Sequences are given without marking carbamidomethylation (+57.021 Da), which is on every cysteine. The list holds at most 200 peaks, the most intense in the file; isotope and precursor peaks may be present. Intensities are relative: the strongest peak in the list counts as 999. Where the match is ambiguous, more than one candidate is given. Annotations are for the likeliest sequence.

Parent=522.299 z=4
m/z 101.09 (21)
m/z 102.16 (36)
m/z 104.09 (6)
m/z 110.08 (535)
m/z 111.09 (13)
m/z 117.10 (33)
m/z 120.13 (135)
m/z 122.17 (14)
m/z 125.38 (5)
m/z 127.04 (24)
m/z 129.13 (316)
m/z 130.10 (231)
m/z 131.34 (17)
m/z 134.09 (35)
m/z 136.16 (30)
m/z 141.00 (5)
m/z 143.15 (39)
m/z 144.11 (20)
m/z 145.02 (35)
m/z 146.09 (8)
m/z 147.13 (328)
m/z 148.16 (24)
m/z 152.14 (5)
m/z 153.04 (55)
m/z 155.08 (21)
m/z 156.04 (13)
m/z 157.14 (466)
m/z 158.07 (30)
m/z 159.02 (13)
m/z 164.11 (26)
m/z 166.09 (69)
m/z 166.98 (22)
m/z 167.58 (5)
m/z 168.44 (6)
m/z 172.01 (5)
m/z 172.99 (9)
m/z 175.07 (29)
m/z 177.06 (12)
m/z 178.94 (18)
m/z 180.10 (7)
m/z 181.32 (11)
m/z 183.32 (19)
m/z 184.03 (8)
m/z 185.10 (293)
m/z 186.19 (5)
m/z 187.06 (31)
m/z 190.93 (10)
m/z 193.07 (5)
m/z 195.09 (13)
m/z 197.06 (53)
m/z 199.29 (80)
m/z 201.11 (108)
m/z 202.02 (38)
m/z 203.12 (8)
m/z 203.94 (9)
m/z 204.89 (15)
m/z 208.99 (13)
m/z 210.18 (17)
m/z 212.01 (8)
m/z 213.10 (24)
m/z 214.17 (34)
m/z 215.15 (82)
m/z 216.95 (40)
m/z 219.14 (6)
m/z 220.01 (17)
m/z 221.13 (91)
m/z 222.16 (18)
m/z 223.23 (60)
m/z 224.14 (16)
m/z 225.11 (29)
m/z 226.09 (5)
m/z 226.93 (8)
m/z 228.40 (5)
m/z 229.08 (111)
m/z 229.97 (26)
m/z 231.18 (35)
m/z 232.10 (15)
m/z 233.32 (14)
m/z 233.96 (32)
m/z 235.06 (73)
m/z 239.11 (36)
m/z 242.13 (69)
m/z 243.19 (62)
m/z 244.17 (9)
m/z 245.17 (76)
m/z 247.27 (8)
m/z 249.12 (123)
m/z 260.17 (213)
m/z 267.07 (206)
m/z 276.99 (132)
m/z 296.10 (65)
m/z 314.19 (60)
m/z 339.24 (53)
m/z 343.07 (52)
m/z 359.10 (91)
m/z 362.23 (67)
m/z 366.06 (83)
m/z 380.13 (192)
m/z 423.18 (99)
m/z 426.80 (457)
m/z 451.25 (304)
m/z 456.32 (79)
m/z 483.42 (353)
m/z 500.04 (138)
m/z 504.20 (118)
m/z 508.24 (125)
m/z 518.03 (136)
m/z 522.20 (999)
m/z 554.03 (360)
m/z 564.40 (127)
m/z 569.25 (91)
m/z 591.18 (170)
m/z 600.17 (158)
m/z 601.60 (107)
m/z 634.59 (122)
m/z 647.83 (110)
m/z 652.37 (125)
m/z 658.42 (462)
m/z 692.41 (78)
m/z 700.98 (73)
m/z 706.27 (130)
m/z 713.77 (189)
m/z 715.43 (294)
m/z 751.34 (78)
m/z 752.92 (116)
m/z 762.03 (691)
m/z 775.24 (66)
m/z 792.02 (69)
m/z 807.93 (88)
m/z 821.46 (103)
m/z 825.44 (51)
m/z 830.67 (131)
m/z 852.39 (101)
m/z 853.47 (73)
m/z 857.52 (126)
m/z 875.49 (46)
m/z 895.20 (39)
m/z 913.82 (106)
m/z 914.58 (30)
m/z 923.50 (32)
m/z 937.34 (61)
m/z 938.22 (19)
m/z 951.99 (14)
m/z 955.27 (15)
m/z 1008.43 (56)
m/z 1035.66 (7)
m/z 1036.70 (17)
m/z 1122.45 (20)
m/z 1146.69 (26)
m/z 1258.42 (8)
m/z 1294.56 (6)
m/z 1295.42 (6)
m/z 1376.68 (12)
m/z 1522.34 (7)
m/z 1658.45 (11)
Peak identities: 110.08 is imm. H; 129.13 is y1-H2O; 147.13 is y1; 157.14 is a2; 185.10 is b2; 242.13 is y2-H2O; 260.17 is y2; 359.10 is y3; 426.80 is y7^2; 483.42 is y8^2; 504.20 is b9^2; 508.24 is y13^3; 518.03 is p-H2O^4; 554.03 is y14^3; 564.40 is b5; 591.18 is y10^2 or y15-H2O^3; 647.83 is y11^2; 658.42 is y17^3; 713.77 is y12^2; 715.43 is y6; 752.92 is y13-H2O^2; 762.03 is y13^2; 807.93 is b14^2; 821.46 is y14-H2O^2; 830.67 is y14^2; 852.39 is y7; 895.20 is y15^2; 913.82 is b16^2
Top hit: IALEHPMLTDIHDKLVLK, probability 0.50 / IALEHPMLTDLHDKLVLK, probability 0.50

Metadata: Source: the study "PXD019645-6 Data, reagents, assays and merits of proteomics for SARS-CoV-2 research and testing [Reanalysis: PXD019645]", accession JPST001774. Digestion of the proteins employed trypsin. These spectra were measured on Orbitrap Fusion Lumos. Fragment m/z values are accurate only to about 0.5.